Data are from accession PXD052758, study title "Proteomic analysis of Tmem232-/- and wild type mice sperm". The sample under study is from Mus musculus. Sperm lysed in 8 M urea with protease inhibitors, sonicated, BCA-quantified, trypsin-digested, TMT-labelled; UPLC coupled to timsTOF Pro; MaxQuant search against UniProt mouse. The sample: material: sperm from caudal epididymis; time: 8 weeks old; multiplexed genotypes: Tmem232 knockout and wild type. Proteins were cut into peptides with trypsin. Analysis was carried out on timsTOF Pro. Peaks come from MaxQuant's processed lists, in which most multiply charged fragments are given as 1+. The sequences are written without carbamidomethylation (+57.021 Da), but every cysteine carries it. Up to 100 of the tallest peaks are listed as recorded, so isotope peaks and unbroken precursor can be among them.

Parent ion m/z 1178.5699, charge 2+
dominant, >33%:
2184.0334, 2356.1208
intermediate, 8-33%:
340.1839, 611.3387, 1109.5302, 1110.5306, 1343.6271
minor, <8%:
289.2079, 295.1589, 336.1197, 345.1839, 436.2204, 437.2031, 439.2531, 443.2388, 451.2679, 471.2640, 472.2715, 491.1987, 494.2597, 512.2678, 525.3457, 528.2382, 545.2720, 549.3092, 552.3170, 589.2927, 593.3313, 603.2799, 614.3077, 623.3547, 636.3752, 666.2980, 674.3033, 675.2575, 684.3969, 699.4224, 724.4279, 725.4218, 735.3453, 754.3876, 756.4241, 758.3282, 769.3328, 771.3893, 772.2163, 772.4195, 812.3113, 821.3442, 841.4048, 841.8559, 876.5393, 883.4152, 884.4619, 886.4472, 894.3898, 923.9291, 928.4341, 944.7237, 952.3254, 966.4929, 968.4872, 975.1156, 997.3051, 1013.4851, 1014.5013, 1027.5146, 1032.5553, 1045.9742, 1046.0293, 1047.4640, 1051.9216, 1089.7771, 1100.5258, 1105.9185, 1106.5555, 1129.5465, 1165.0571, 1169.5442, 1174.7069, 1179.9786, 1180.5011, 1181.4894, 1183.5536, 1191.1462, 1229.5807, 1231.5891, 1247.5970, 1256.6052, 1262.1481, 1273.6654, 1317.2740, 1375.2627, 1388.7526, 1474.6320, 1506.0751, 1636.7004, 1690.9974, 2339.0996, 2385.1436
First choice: ATPIEVLCESFPEEMATYLR (very high, 99%)
Calculated monoisotopic mass: 2355.1127 Da
Mass error: +5.3 ppm
Share of listed intensity explained: 60%
Precursor neutral mass: 2355.125 Da
Order not fixed by the main ion series: A1-T2, P3-E5, P12-E14, Y18-R20
Ion assignments: 451.2679 = y3 | 552.3170 = y4 | 623.3547 = y5 | 754.3876 = y6 | 1109.5302 = y9 | 1256.6052 = y10 | 1343.6271 = y11 | 2184.0334 = y18 | 512.2678 = b5 | 611.3387 = b6 | 724.4279 = b7 | 884.4619 = b8 | 1013.4851 = b9 | 1100.5258 = b10 | 1247.5970 = b11 | 494.2597 = b5-H2O | 593.3313 = b6-H2O | 1229.5807 = b11-H2O | 1169.5442 = precursor-H2O²⁺ | 2356.1208 = precursor | 340.1839 = int PIE | 439.2531 = int PIEV | 1110.5306 = y9 iso1